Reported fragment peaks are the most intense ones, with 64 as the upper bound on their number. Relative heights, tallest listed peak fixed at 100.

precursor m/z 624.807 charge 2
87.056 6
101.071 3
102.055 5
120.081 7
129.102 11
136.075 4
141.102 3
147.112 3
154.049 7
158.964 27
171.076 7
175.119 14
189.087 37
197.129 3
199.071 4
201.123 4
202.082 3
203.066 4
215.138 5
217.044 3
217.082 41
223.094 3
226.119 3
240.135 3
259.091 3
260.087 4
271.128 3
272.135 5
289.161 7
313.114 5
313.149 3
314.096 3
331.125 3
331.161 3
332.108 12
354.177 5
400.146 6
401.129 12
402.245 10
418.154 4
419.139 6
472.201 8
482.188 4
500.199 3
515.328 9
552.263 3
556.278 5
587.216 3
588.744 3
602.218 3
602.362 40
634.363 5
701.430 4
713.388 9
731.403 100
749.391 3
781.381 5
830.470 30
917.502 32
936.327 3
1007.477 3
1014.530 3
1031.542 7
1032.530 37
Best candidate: SEN[Deamidated]SVESLLNR
ID confidence: high, 99%
Modifications: deamidation on N3; Elemental formula: C50H85N15O22; Cleavages seen: 9 of 10; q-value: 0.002; From protein: Protein translocase subunit SecY (secY, A0A060HJD1); Taxon: Nitrososphaera viennensis; Neutral mass: 1247.599 Da
Annotated peaks: 731.40 y6; 217.08 b2; 602.36 y5; 189.09 a2; 1032.53 y9; 917.50 y8; 830.47 y7; 175.12 y1; 332.11 b3; 401.13 b4-H2O; 402.25 y3; 515.33 y4; 713.39 y6-H2O; 289.16 y2; 87.06 immonium N; 419.14 b4; 102.06 immonium E; 272.14 y2-NH3; 199.07 b2-H2O; 201.12 internal SL; 203.07 internal N[Deamidated]S; 314.10 b3-H2O; 500.20 b5-H2O

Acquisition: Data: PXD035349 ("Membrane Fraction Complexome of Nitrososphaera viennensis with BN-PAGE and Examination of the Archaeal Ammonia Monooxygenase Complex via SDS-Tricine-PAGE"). Organism of origin: Nitrososphaera viennensis EN76. Conditions of this sample: strain: EN76; material: membrane fraction; medium: freshwater medium with ammonium chloride and pyruvate; setting: continuous bioreactor culture; extract: n-dodecyl-beta-D-maltoside solubilised membrane proteins, gel bands. The proteins were cleaved with trypsin. The mass spectrometer was Q Exactive HF. Charge deconvolution was applied to those fragments whose charge was readable.